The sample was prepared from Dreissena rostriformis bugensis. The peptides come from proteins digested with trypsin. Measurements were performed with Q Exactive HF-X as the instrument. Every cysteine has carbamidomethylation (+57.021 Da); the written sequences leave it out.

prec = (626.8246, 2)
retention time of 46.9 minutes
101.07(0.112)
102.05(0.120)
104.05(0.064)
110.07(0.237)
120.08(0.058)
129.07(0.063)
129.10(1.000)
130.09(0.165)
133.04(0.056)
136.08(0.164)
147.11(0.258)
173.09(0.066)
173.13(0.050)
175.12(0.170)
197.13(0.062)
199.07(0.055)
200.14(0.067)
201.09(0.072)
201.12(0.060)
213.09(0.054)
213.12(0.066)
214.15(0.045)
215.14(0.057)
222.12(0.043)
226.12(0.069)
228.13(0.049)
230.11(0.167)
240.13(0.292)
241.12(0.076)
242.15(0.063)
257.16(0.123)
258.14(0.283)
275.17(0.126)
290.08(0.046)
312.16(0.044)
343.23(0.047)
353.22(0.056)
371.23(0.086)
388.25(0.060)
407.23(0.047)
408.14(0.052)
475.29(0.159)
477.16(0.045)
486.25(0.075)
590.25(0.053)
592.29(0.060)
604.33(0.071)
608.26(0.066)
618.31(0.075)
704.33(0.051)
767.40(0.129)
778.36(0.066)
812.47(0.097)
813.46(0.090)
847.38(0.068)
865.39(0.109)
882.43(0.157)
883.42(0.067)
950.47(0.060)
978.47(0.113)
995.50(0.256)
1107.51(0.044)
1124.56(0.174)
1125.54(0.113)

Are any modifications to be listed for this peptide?
No, there is none to report.

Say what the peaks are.
y1 147.11
y2 275.17
y3 388.25
y4 475.29
y5 604.33
y6 767.40
y7 882.43
y8 995.50
y9 1124.56
b2 258.14
b3 371.23
b4 486.25
b6 778.36
b7 865.39
b8 978.47
y1-H2O 129.10
y1-NH3 130.09
y2-H2O 257.16
y9-NH3 1107.51
b2-H2O 240.13
b2-NH3 241.12
b3-H2O 353.22
b7-H2O 847.38
a3 343.23
prec-NH3^2 618.31
internal-SI-CO 173.13
internal-SI 201.12
internal-IQ-CO 214.15
internal-IQ 242.15
internal-DYE 408.14
imm. Q 101.07
imm. E 102.05
imm. Y 136.08

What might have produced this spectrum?
KEIDYESIQK
Confidence: almost certain, 99%